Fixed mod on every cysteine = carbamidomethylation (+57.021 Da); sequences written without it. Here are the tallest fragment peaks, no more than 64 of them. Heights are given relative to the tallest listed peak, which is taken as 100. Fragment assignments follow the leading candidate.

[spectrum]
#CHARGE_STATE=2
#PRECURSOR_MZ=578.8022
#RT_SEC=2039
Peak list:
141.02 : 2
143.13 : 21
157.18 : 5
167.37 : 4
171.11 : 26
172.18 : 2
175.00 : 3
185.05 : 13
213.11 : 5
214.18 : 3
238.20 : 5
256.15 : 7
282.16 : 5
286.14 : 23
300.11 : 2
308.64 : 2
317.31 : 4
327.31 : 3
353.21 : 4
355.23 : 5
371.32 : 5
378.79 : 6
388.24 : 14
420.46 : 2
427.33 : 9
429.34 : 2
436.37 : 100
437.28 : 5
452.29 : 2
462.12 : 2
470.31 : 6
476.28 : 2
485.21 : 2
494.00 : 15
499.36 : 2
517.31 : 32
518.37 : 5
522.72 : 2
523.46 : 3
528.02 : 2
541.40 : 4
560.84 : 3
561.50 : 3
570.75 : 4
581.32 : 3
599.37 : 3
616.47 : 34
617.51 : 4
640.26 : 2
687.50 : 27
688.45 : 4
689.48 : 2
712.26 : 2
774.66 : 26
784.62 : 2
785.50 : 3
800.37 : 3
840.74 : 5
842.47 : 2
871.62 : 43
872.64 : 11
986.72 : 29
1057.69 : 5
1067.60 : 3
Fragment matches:
  436.37 y9++
  871.62 y9+
  616.47 y6+
  517.31 y5+
  986.72 y10+
  687.50 y7+
  774.66 y8+
  171.11 b2+
  286.14 b3+
  143.13 a2+
  494.00 y10++
  388.24 y4+
  872.64 y9+ M+1
  427.33 y9-H2O++
  470.31 b5+
  1057.69 y11+
  518.37 y5+ M+1
  157.18 y1-H2O+
  355.23 a4+
  371.32 y4-NH3+
  541.40 b6+
  317.31 y3+
  617.51 y6+ M+1
  688.45 y7+ M+1
  599.37 y6-NH3+
  523.46 b6-H2O+
  499.36 y5-H2O+
  452.29 b5-H2O+
Best candidate: VADPSAVEAAAR
Reliability: confident
Not ruled out: none in contention
Species: Methylorubrum extorquens | Observed mass: 1155.590 Da

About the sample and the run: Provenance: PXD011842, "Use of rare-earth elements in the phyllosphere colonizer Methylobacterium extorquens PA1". The sample was obtained from Methylorubrum extorquens PA1. Conditions of this sample: strain: PA1; material: bacterial cells. The protease here was trypsin. Instrument: Orbitrap Fusion, HCD. Fragment masses are of low resolution, good to about 0.5 m/z.